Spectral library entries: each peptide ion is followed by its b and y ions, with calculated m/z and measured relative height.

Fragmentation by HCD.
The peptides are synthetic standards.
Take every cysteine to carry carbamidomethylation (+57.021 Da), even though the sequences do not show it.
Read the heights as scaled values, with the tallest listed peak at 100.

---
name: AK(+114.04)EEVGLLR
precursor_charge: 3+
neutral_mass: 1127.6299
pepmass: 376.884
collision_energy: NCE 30
peak_mz: [175.119,201.147,279.192,286.637,288.203,314.182,401.287,443.225,458.309,529.304,557.377,572.267,686.420,728.357,815.462]
h: [19,2,1,1,31,7,12,9,100,1,16,14,4,2,3]
ann: ["y1","y3^2","y5^2","b4^2","y2","b2","y3","b3","y4","y8^2","y5","b4","y6","b6","y7"]

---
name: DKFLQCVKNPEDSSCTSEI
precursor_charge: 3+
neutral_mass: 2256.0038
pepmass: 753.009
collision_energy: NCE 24
peak_mz: [132.102,244.129,261.145,348.177,391.198,396.689,449.224,504.282,510.271,567.292,609.255,632.340,680.340,737.853,781.369,792.371,824.885,891.439,904.901,955.425,998.941,1019.534,1063.462,1133.577]
h: [63,8,19,16,4,3,5,8,5,16,3,10,16,33,25,7,40,25,43,66,56,6,100,5]
ann: ["y1","b2","y2","y3","b3","b6^2","y4","b4","b8^2","b9^2","y5","b5","b11^2","b12^2","b13^2","b6","b14^2","b7","b15^2","b16^2","b17^2","b8","b18^2","b9"]

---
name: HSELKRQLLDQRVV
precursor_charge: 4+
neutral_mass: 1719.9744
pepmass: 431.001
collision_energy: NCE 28
peak_mz: [225.098,331.526,354.141,369.221,373.256,407.563,456.621,496.785,501.314,502.283,528.646,535.306,610.841,616.341]
h: [67,17,17,17,17,42,25,50,75,25,8,17,17,100]
ann: ["b2","b8^3","b3","b9^3","y3","b10^3","y11^3","b8^2","y4","b12^3","y13^3","b13^3","b10^2","y5"]

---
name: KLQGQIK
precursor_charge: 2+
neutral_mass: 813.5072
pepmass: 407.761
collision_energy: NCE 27
peak_mz: [147.113,242.186,445.277,555.325,573.336,668.409,686.420]
h: [57,7,30,22,72,12,100]
ann: ["y1","b2","y4","b5","y5","b6","y6"]

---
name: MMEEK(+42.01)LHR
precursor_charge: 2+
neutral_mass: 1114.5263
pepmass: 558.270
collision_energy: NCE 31
peak_mz: [175.119,263.088,298.187,312.178,362.709,392.131,425.262,427.230,492.750,521.173,595.367,691.279,724.410,853.453,941.422,984.493]
h: [26,19,2,25,3,8,20,9,36,3,22,4,41,100,1,38]
ann: ["y1","b2","y4^2","y2","y5^2","b3","y3","y6^2","y7^2","b4","y4","b5","y5","y6","b7","y7"]

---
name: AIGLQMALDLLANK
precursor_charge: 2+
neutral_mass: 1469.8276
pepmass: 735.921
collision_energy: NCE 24
peak_mz: [147.113,185.128,242.150,261.156,332.193,355.234,445.277,483.293,558.361,558.808,614.333,615.350,643.860,673.388,685.370,700.403,786.472,798.454,857.509,913.481,988.550,1026.565,1116.608,1139.649,1210.686,1229.692,1286.714,1324.729]
h: [7,33,60,19,35,34,18,23,14,18,23,9,11,33,14,11,44,7,75,9,100,13,92,7,3,7,61,1]
ann: ["y1","b2","b3","y2","y3","b4","y4","b5","y5","y10^2","b6","y11^2","y12^2","y6","b7","y13^2","y7","b8","y8","b9","y9","b10","y10","b11","b12","y11","y12","b13"]